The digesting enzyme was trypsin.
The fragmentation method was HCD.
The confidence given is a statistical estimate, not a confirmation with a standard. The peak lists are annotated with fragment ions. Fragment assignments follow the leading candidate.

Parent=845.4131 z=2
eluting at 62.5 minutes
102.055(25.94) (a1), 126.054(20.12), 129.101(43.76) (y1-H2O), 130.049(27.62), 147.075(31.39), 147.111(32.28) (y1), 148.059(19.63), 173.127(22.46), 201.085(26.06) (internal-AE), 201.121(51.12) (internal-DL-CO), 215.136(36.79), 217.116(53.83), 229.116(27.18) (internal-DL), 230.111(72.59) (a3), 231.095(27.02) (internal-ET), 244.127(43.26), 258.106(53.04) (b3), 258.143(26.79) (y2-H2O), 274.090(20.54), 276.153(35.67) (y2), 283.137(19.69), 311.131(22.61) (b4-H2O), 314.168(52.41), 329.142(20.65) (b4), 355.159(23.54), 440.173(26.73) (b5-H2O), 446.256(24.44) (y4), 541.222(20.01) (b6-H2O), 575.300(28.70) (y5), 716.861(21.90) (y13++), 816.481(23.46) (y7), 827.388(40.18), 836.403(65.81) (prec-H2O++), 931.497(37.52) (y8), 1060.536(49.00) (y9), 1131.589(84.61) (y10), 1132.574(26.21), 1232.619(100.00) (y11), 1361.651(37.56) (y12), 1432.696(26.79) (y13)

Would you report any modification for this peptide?
None.

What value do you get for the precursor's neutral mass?
M = (m/z − 1.00728) × 2 = 1688.812 Da.

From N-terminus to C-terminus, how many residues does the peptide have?
16 residues long.

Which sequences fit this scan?
1. EGAAETAEDLKEAVEK	99%

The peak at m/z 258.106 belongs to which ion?
For m/z 258.106, the assignment is b3: the first 3 residues (EGA), charge 1+.

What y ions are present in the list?
y1, y2, y4, y5, y7, y8, y9, y10, y11, y12 and y13.

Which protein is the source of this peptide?
YtxH domain-containing protein (GXM18_06565, A0ABX6J504), residues 131 to 146.